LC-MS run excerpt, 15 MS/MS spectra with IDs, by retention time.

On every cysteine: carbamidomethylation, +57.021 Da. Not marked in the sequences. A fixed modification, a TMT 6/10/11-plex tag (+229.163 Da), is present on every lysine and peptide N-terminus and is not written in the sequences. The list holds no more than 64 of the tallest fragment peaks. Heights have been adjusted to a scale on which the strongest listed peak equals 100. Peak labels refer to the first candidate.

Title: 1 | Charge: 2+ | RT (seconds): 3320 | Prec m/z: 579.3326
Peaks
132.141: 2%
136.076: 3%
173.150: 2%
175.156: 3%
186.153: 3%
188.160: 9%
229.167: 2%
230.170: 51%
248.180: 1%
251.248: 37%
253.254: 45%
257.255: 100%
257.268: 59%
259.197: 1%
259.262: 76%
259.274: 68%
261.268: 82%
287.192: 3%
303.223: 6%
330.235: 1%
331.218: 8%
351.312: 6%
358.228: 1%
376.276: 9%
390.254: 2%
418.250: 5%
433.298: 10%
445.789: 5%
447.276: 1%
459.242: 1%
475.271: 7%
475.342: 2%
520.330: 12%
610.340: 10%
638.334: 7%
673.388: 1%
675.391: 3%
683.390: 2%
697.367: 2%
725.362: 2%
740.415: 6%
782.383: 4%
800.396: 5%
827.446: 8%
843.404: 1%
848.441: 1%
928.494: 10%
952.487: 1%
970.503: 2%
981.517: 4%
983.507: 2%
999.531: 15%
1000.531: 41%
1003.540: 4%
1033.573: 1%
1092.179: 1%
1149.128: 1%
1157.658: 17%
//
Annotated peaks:
- y1, 376.28
- y2, 433.30
- y3, 520.33
- y4, 683.39
- y5, 740.42
- y6, 827.45
- b1, 331.22
- b2, 418.25
- b3, 475.27
- b4, 638.33
- b5, 725.36
- b6, 782.38
- a1, 303.22
- a2, 390.25
- a3, 447.28
- a4, 610.34
- a5, 697.37
- precursor, 1157.66
- immonium Y, 136.08
- whole tag, 230.17
Best candidate: TSGYSGK
Est. probability: 90%

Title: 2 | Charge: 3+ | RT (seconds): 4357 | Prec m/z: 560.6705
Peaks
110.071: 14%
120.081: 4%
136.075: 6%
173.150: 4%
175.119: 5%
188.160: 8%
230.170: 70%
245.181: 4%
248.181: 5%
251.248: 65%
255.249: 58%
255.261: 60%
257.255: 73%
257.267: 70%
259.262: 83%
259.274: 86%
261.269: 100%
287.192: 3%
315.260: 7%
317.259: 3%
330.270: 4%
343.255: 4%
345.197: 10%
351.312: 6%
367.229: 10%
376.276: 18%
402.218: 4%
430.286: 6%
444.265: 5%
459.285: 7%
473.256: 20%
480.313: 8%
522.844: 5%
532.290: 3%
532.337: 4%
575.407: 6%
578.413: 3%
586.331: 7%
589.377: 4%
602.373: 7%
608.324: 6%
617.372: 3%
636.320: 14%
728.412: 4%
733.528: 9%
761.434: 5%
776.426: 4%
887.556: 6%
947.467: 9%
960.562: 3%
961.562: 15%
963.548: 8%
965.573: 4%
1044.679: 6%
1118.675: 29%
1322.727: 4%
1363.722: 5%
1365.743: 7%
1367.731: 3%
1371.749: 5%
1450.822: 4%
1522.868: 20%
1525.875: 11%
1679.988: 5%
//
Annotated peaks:
- y1, 376.28
- y2, 733.53
- y5, 1044.68
- y5++, 522.84
- b1, 287.19
- b3, 473.26
- b4, 636.32
- b7, 947.47
- a4, 608.32
- precursor, 1679.99
- immonium Y, 136.08
- whole tag, 230.17
Best candidate: GGEYPVDKK
Est. probability: 90%

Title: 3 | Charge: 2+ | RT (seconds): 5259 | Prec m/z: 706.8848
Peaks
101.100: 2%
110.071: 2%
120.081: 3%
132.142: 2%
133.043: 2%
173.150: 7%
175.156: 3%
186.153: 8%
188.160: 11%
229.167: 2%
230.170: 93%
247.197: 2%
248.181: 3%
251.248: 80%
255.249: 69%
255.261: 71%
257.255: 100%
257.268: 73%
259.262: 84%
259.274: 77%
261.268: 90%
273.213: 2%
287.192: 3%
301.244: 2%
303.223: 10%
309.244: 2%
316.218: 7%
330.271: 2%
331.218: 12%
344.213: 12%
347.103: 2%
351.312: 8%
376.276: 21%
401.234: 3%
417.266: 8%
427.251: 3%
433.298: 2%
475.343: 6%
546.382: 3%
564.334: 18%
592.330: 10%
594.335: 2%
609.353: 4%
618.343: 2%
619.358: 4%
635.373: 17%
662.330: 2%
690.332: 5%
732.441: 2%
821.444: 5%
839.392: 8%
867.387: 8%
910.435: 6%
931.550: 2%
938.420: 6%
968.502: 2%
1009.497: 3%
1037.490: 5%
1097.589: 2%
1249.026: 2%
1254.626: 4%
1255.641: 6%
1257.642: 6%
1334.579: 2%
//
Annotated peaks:
- y1, 376.28
- y2, 475.34
- y3, 546.38
- y5, 821.44
- y6, 968.50
- b1, 344.21
- b3, 592.33
- b5, 867.39
- b6, 938.42
- b7, 1037.49
- b2-H2O, 427.25
- b4-NH3, 690.33
- a1, 316.22
- a2, 417.27
- a3, 564.33
- a5, 839.39
- a6, 910.44
- a7, 1009.50
- immonium F, 120.08
- immonium C(cam), 133.04
- whole tag, 230.17
Best candidate: NTFDCAVK
Est. probability: 90%

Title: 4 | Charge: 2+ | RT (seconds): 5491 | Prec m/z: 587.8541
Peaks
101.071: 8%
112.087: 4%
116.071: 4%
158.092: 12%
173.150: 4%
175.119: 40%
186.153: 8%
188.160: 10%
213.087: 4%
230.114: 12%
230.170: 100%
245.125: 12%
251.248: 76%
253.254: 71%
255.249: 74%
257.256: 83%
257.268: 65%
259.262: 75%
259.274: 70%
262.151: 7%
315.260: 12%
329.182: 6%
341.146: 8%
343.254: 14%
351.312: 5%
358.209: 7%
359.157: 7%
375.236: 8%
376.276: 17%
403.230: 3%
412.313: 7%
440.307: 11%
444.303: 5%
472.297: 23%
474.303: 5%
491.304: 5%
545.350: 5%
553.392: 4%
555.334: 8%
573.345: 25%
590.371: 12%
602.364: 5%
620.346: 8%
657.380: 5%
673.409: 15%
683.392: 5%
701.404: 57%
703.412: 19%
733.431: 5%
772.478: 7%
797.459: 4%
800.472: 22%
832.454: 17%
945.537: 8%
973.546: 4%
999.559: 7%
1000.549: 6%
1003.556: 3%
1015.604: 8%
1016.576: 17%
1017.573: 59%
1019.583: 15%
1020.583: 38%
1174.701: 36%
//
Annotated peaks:
- y1, 175.12
- y2, 262.15
- y3, 375.24
- y4, 474.30
- y5, 602.36
- y6, 703.41
- y7, 832.45
- b1, 343.25
- b2, 472.30
- b3, 573.35
- b4, 701.40
- b5, 800.47
- y1-NH3, 158.09
- y2-NH3, 245.13
- y3-NH3, 358.21
- b3-H2O, 555.33
- b4-H2O, 683.39
- a1, 315.26
- a2, 444.30
- a3, 545.35
- a4, 673.41
- a5, 772.48
- precursor, 1174.70
- internal-TQV, 329.18
- internal-ETQ-H2O, 341.15
- internal-ETQ, 359.16
- immonium Q, 101.07
- immonium R-NH3, 112.09
- whole tag, 230.17
Best candidate: LETQVLSR
Est. probability: 99%

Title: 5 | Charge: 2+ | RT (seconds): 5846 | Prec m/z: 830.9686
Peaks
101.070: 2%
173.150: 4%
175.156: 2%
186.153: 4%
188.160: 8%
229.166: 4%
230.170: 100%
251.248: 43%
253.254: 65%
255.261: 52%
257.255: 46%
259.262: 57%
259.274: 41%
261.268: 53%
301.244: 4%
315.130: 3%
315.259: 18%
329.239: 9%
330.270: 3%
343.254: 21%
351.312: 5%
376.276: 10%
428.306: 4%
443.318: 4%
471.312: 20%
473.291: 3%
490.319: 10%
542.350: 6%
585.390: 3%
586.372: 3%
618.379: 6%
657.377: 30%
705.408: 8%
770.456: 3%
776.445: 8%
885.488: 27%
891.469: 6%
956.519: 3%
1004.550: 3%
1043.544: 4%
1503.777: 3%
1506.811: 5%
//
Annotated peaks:
- y1, 376.28
- y2, 490.32
- y3, 618.38
- y4, 705.41
- y5, 776.45
- y6, 891.47
- y7, 1004.55
- b1, 343.25
- b2, 471.31
- b3, 542.35
- b4, 657.38
- b5, 770.46
- b6, 885.49
- b7, 956.52
- y2-NH3, 473.29
- a1, 315.26
- a2, 443.32
- internal-QAD, 315.13
- immonium Q, 101.07
- whole tag, 230.17
Best candidate: LQADLDASQNK
Est. probability: 99%

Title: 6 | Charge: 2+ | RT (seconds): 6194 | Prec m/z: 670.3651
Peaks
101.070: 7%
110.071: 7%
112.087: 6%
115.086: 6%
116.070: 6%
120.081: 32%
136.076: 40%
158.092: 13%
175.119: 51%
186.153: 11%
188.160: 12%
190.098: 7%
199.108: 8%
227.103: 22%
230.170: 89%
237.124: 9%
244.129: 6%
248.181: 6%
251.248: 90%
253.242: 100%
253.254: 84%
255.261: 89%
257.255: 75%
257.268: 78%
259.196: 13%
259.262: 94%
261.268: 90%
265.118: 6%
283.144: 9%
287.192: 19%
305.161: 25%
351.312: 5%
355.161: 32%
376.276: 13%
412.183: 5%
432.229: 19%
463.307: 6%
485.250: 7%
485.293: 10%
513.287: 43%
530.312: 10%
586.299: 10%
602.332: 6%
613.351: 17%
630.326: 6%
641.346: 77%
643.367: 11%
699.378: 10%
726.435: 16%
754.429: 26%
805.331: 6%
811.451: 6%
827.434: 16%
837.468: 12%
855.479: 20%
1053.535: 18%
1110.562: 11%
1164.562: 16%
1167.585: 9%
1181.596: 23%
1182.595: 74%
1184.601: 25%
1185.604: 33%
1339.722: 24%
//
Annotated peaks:
- y1, 175.12
- y3, 485.25
- y4, 586.30
- y5, 699.38
- y6, 827.43
- y8, 1053.54
- b1, 287.19
- b3, 513.29
- b4, 641.35
- b5, 754.43
- b6, 855.48
- y1-NH3, 158.09
- y2-NH3, 305.16
- b6-H2O, 837.47
- a1, 259.20
- a3, 485.29
- a4, 613.35
- a5, 726.44
- precursor, 1339.72
- internal-PEQ, 355.16
- internal-TYF, 412.18
- immonium Q, 101.07
- immonium R-NH3, 112.09
- immonium F, 120.08
- immonium Y, 136.08
- whole tag, 230.17
Best candidate: GPEQITYFR
Est. probability: 99%

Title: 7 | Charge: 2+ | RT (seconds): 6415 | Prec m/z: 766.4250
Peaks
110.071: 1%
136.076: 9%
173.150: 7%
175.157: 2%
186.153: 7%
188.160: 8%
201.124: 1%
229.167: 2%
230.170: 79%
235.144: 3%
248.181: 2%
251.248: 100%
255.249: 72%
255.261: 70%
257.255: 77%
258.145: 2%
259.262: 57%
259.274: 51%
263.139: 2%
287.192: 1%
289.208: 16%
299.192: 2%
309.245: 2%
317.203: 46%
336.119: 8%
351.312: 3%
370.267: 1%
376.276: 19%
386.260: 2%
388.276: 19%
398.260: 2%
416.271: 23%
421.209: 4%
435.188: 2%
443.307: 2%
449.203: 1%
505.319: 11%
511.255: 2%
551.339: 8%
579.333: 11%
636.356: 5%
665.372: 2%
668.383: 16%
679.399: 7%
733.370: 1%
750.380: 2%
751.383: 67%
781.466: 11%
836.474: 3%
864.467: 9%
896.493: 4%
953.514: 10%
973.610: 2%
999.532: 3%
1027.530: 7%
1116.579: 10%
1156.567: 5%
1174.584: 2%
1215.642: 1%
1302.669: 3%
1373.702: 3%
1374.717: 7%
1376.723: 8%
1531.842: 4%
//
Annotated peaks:
- y1, 376.28
- y2, 505.32
- y3, 668.38
- y4, 781.47
- y5, 896.49
- y6, 953.51
- y7, 1116.58
- y8, 1215.64
- b1, 317.20
- b2, 416.27
- b3, 579.33
- b4, 636.36
- b5, 751.38
- b6, 864.47
- b7, 1027.53
- b8, 1156.57
- b2-H2O, 398.26
- b5-H2O, 733.37
- a1, 289.21
- a2, 388.28
- a3, 551.34
- a6, 836.47
- a7, 999.53
- precursor, 1531.84
- internal-YGD, 336.12
- internal-VYGD, 435.19
- internal-YGDI, 449.20
- immonium Y, 136.08
- whole tag, 230.17
Best candidate: SVYGDIYEK
Est. probability: 99%

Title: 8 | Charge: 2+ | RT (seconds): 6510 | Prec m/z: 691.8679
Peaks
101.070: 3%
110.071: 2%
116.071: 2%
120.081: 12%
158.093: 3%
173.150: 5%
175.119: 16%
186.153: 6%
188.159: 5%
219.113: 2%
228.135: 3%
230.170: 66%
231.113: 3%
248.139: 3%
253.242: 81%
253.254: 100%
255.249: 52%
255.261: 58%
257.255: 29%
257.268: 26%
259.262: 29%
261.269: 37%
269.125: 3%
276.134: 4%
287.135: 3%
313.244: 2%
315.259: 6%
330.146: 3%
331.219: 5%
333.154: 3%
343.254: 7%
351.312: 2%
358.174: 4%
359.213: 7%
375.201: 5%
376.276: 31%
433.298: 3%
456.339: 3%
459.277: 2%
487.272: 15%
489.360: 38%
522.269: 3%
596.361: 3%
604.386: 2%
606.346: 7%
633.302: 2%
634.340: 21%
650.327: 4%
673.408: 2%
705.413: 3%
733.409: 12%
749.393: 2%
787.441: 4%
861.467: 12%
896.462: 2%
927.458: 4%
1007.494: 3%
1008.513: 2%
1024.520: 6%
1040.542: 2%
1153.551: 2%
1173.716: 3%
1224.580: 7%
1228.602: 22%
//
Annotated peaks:
- y1, 175.12
- y3, 375.20
- y4, 522.27
- y5, 650.33
- y6, 749.39
- y7, 896.46
- y8, 1024.52
- b1, 359.21
- b2, 487.27
- b3, 634.34
- b4, 733.41
- b5, 861.47
- y1-NH3, 158.09
- y2-NH3, 287.14
- y3-NH3, 358.17
- y5-NH3, 633.30
- y8-NH3, 1007.49
- a1, 331.22
- a2, 459.28
- a3, 606.35
- a4, 705.41
- immonium Q, 101.07
- immonium F, 120.08
- whole tag, 230.17
Best candidate: EQFVQFAER
Est. probability: 99%

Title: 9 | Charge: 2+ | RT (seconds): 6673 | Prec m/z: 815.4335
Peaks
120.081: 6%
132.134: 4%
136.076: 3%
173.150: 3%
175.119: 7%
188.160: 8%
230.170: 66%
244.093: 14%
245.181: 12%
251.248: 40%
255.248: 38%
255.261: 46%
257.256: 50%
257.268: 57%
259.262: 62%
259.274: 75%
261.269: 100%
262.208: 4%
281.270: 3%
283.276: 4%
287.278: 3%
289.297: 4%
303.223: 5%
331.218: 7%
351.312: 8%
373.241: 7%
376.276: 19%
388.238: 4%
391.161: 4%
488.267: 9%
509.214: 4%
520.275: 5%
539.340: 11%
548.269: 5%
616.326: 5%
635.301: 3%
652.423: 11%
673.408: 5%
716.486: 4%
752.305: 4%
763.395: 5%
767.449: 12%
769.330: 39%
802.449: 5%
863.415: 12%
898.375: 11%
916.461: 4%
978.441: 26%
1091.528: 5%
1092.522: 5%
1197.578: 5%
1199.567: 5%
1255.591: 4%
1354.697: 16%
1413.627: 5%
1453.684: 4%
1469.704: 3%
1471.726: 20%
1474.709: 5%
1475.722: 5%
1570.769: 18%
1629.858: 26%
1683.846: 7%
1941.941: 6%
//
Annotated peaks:
- y1, 376.28
- y2, 539.34
- y3, 652.42
- y4, 767.45
- b1, 331.22
- b2, 388.24
- b3, 548.27
- b4, 635.30
- b6, 863.42
- b7, 978.44
- b8, 1091.53
- a1, 303.22
- a3, 520.28
- precursor, 1629.86
- immonium Y, 136.08
- whole tag, 230.17
- b8 isotope, 1092.52
Best candidate: TGCSLDDLYK
Est. probability: 90%

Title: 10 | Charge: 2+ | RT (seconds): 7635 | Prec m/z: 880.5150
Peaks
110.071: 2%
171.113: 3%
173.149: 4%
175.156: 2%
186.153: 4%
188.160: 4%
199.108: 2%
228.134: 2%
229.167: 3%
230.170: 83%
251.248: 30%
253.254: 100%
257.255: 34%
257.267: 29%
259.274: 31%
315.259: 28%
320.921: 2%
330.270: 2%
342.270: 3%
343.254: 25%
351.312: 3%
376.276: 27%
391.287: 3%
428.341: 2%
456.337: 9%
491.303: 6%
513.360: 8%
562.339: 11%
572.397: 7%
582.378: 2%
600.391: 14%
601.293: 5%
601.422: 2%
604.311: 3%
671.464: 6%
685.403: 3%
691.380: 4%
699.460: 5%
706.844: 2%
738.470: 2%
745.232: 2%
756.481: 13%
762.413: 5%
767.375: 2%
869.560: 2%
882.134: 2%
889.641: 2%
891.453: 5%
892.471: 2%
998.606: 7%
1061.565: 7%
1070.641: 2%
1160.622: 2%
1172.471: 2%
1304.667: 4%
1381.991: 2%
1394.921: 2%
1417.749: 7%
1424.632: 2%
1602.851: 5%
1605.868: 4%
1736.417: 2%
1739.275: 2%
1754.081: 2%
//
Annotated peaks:
- y1, 376.28
- y2, 491.30
- y3, 562.34
- y4, 691.38
- y5, 762.41
- y6, 891.45
- y8, 1061.57
- y9, 1160.62
- b1, 343.25
- b2, 456.34
- b3, 513.36
- b4, 600.39
- b5, 699.46
- b6, 756.48
- b7, 869.56
- b8, 998.61
- b4-H2O, 582.38
- b6-H2O, 738.47
- a1, 315.26
- a2, 428.34
- a4, 572.40
- a5, 671.46
- whole tag, 230.17
Best candidate: IIGSVGIEAEADK
Est. probability: 99%

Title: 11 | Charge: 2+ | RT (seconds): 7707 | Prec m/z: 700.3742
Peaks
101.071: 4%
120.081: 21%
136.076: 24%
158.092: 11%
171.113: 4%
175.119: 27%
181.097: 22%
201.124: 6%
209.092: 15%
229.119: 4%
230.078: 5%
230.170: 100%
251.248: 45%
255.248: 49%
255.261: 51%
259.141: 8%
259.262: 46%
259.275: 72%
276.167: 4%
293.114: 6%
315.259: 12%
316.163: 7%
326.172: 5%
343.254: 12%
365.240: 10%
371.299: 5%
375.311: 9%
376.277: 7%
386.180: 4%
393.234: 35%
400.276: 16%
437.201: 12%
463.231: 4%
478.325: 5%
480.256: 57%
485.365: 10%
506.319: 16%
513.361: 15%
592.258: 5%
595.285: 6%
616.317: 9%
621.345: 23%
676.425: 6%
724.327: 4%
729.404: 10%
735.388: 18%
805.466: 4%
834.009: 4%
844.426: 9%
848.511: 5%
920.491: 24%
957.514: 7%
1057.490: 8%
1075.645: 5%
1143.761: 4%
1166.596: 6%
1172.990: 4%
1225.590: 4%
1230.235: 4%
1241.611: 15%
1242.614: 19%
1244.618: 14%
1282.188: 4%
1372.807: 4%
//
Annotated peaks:
- y1, 175.12
- y2, 276.17
- y4, 480.26
- y5, 595.29
- y6, 724.33
- y9, 1057.49
- b1, 343.25
- b2, 400.28
- b3, 513.36
- b4, 676.43
- b5, 805.47
- b6, 920.49
- y1-NH3, 158.09
- y2-NH3, 259.14
- y3-NH3, 316.16
- y4-NH3, 463.23
- a1, 315.26
- a3, 485.37
- immonium F, 120.08
- immonium Y, 136.08
- whole tag, 230.17
Best candidate: LGIYEDFGTR
Est. probability: 99%

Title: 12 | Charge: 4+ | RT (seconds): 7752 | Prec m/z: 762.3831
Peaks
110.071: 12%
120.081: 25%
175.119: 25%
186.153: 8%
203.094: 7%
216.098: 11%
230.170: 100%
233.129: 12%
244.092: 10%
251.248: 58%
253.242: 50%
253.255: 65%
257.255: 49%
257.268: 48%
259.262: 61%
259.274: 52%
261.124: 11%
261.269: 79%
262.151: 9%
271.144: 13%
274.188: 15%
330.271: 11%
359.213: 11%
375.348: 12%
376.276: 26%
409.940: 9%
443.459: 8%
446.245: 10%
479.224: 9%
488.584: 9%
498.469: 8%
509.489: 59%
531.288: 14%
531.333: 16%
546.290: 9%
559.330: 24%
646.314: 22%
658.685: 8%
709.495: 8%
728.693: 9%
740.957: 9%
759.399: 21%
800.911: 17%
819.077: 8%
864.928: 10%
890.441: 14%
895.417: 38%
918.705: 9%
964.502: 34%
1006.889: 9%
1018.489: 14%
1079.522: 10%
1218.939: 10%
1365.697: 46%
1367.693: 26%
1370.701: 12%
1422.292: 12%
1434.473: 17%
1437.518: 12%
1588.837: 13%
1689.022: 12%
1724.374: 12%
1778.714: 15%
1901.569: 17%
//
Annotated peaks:
- y1, 175.12
- y2, 274.19
- y4, 531.29
- y5, 646.31
- y6, 759.40
- y7, 890.44
- y8, 1018.49
- b3, 546.29
- b6, 895.42
- b11++, 864.93
- immonium F, 120.08
- whole tag, 230.17
Best candidate: GQMSFDKPYSEQTAQMIDQEVR
Est. probability: 90%

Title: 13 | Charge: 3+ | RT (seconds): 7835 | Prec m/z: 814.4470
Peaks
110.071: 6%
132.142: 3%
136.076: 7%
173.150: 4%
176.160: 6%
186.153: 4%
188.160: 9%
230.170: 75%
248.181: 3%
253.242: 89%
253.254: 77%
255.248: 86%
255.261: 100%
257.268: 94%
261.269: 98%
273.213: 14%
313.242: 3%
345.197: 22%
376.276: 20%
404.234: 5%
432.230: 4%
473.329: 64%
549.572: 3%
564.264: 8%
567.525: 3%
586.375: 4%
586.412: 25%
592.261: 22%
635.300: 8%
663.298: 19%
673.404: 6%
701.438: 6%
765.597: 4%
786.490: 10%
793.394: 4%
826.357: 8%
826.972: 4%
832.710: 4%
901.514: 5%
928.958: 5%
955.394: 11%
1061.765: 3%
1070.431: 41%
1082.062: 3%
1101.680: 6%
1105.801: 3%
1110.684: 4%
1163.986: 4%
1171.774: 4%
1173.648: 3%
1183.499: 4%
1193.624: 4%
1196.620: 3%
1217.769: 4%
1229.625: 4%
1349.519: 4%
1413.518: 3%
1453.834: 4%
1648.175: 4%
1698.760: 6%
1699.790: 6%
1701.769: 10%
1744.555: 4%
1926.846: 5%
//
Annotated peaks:
- y1, 376.28
- y2, 473.33
- y3, 586.41
- y4, 701.44
- y6, 1171.77
- b1, 345.20
- b2, 432.23
- b3, 592.26
- b4, 663.30
- b5, 826.36
- b6, 955.39
- b7, 1070.43
- a2, 404.23
- a3, 564.26
- a4, 635.30
- internal-KLD, 586.38
- internal-DISK, 673.40
- immonium Y, 136.08
- whole tag, 230.17
Best candidate: DSCAYEDISKLDLPK
Est. probability: 99%

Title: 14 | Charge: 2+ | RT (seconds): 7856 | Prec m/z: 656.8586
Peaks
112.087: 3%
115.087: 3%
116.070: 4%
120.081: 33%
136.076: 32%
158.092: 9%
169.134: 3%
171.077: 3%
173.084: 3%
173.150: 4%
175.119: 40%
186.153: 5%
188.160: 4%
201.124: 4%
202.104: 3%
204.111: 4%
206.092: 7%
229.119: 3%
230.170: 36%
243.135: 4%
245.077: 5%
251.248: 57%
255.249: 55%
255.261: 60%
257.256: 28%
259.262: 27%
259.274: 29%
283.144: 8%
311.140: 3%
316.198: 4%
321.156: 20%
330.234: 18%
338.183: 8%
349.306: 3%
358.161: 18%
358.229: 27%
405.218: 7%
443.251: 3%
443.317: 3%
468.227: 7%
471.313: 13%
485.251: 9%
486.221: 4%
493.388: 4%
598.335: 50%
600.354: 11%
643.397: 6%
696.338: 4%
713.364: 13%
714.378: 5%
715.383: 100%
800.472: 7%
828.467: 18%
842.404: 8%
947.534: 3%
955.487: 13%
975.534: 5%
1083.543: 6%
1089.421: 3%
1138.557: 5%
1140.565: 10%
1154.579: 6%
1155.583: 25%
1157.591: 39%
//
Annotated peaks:
- y1, 175.12
- y2, 338.18
- y3, 485.25
- y4, 598.34
- y5, 713.36
- y6, 842.40
- y7, 955.49
- b1, 358.23
- b2, 471.31
- b3, 600.35
- b4, 715.38
- b5, 828.47
- b6, 975.53
- y1-NH3, 158.09
- y2-NH3, 321.16
- y3-NH3, 468.23
- y5-NH3, 696.34
- a1, 330.23
- a2, 443.32
- a5, 800.47
- a6, 947.53
- internal-DI-CO, 201.12
- internal-DI, 229.12
- internal-LE, 243.14
- internal-ED, 245.08
- internal-FY-CO, 283.14
- internal-FY, 311.14
- internal-LED, 358.16
- immonium R-NH3, 112.09
- immonium F, 120.08
- immonium Y, 136.08
- whole tag, 230.17
Best candidate: QLEDIFYR
Est. probability: 99%

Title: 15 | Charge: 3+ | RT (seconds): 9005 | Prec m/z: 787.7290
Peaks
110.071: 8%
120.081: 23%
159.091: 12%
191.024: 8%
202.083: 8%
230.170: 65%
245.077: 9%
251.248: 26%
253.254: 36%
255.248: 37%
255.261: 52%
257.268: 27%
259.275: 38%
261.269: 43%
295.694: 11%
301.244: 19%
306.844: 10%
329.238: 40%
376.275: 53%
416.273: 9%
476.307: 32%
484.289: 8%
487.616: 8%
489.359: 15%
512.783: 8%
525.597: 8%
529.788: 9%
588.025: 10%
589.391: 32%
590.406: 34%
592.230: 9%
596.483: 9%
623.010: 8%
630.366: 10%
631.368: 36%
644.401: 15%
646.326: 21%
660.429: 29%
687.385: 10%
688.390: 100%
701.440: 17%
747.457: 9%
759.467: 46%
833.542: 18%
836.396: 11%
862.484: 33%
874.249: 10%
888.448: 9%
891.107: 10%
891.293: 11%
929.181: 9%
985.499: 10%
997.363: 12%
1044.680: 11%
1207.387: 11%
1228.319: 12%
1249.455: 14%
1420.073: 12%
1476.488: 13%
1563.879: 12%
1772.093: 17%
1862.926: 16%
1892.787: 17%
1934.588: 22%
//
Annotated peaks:
- y1, 376.28
- y2, 489.36
- y3, 590.41
- b1, 329.24
- b2, 476.31
- b3, 589.39
- b4, 660.43
- b5, 747.46
- b6, 862.48
- y4-H2O, 701.44
- a1, 301.24
- immonium F, 120.08
- whole tag, 230.17
Best candidate: VFIASDCDENDFETLK
Est. probability: 99%

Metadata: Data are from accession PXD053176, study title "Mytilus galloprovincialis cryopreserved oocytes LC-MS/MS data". The origin of the sample is Mytilus galloprovincialis. The protein sample was treated with trypsin for digestion. MS/MS acquired on LTQ Orbitrap Elite.